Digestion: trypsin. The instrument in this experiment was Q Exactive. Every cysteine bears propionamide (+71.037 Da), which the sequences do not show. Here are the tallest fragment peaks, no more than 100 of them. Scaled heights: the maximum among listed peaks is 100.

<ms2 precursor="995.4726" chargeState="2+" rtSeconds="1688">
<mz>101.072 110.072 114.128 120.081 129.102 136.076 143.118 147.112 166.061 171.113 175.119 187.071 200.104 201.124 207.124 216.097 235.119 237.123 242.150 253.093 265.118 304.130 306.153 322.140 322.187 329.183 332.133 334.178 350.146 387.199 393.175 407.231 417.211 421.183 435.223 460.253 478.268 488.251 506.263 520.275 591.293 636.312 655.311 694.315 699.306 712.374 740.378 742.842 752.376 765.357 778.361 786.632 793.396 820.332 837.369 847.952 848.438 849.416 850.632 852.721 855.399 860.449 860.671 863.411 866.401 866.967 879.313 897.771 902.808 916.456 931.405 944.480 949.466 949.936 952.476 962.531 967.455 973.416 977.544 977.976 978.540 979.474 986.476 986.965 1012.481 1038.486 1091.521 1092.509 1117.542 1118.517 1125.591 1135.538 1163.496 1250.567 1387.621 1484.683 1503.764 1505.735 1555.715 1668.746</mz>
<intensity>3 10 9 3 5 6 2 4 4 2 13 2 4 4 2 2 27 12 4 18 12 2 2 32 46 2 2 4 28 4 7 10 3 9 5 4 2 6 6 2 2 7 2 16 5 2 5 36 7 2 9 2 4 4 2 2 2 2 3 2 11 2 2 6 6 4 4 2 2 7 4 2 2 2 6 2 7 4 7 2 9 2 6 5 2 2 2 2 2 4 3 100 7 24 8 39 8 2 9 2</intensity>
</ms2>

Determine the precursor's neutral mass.
M = (m/z − 1.00728) × 2 = 1988.931 Da.

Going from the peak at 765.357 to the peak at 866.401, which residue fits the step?
The spacing of 101.044 matches threonine (T), whose residue mass is 101.048.

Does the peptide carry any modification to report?
No, none to report.

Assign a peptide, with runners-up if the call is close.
{"TYGIAPHDPATTEAQDFR": "confident"}

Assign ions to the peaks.
175.119 y(1) | 322.187 y(2) | 636.312 y(5) | 765.357 y(6) | 866.401 y(7) | 967.455 y(8) | 1038.486 y(9) | 1135.538 y(10) | 1250.567 y(11) | 1387.621 y(12) | 694.315 y(12)²⁺ | 1484.683 y(13) | 742.842 y(13)²⁺ | 1555.715 y(14) | 778.361 y(14)²⁺ | 863.411 y(16)²⁺ | 265.118 b(2) | 322.140 b(3) | 435.223 b(4) | 506.263 b(5) | 740.378 b(7) | 855.399 b(8) | 1668.746 b(16) | 1118.517 y(10)-NH3 | 304.130 b(3)-H2O | 417.211 b(4)-H2O | 488.251 b(5)-H2O | 237.123 a(2) | 407.231 a(4) | 478.268 a(5) | 712.374 a(7) | 986.965 precursor-NH3²⁺ | 143.118 internal GI-CO | 171.113 internal GI | 200.104 internal AQ | 207.124 internal PH-CO | 235.119 internal PH | 242.150 internal GIA | 253.093 internal HD | 334.178 internal YGI | 350.146 internal PHD | 421.183 internal APHD | 101.072 imm Q | 110.072 imm H | 120.081 imm F | 136.076 imm Y

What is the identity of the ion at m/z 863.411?
Ion: y(16)²⁺. m/z: 863.411. Corresponds to the last 16 residues (GIAPHDPATTEAQDFR), charge 2+.

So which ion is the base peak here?
m/z 1135.538 represents y(10), namely the last 10 residues (PATTEAQDFR), charge 1+.

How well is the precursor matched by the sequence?
The calculated m/z equals 995.4687; accordingly, the error equals +3.9 ppm.

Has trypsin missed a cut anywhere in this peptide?
None.